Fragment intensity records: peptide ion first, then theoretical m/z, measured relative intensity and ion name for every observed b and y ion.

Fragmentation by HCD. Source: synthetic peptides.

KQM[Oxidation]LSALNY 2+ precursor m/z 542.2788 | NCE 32
182.081	60	y(1)
257.161	4	b(2)
296.124	28	y(2)
302.660	4	b(5) 2+
338.178	4	b(6) 2+
404.196	6	b(3)
409.208	2	y(3)
517.280	12	b(4)
604.312	13	b(5)
675.349	100	b(6)
788.433	41	b(7)
902.476	19	b(8)

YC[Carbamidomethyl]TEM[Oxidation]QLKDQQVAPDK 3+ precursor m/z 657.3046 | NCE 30
147.113	11	y(1)
262.140	6	y(2)
324.101	29	b(2)
359.193	55	y(3)
425.149	2	b(3)
430.230	23	y(4)
514.772	7	y(9) 2+
529.298	7	y(5)
571.314	2	y(10) 2+
593.249	1	b(9) 2+
635.344	4	y(11) 2+
708.861	20	y(12) 2+
721.308	5	b(11) 2+
773.383	16	y(13) 2+
785.415	4	y(7)
823.906	100	y(14) 2+
900.442	12	y(8)
903.922	39	y(15) 2+
942.370	2	b(7)
1028.537	7	y(9)
1141.621	4	y(10)

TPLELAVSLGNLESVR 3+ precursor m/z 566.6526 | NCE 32
175.119	24	y(1)
199.108	8	b(2)
274.187	12	y(2)
312.192	8	b(3)
361.219	53	y(3)
441.234	11	b(4)
490.262	100	y(4)
554.318	30	b(5)
603.346	33	y(5)
625.356	74	b(6)
717.389	42	y(6)
724.424	25	b(7)
750.425	12	y(14) 2+
774.410	99	y(7)
811.456	22	b(8)
887.495	8	y(8)
974.527	11	y(9)
981.562	13	b(10)

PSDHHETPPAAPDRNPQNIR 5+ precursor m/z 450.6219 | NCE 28
175.119	4	y(1)
185.092	1	b(2)
288.203	1	y(2)
300.119	1	b(3)
301.131	1	b(8) 3+
314.182	5	y(5) 2+
352.143	1	b(6) 2+
370.532	31	y(9) 3+
371.204	5	y(6) 2+
394.211	1	y(10) 3+
402.246	5	y(3)
402.667	8	b(7) 2+
449.254	8	y(7) 2+
450.241	15	y(12) 3+
451.194	17	b(8) 2+
499.720	7	b(9) 2+
506.768	11	y(8) 2+
530.305	1	y(4)
535.239	26	b(10) 2+
555.294	100	y(9) 2+
570.757	2	b(11) 2+
590.813	12	y(10) 2+
626.331	8	y(11) 2+
703.279	1	b(6)
741.400	1	y(6)
804.327	5	b(7)

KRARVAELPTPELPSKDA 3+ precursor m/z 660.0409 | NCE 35
205.082	3	y(2)
256.674	1	b(4) 2+
285.203	1	b(2)
333.177	10	y(3)
341.727	1	b(6) 2+
356.240	1	b(3)
406.248	8	b(7) 2+
420.209	3	y(4)
428.724	1	y(8) 2+
462.791	5	b(8) 2+
511.317	3	b(9) 2+
512.342	1	b(4)
517.262	14	y(5)
561.841	17	b(10) 2+
610.367	2	b(11) 2+
674.888	100	b(12) 2+
731.430	38	b(13) 2+
779.957	2	b(14) 2+
811.490	1	b(7)
823.473	5	b(15) 2+
856.441	2	y(8)
887.520	2	b(16) 2+
924.574	1	b(8)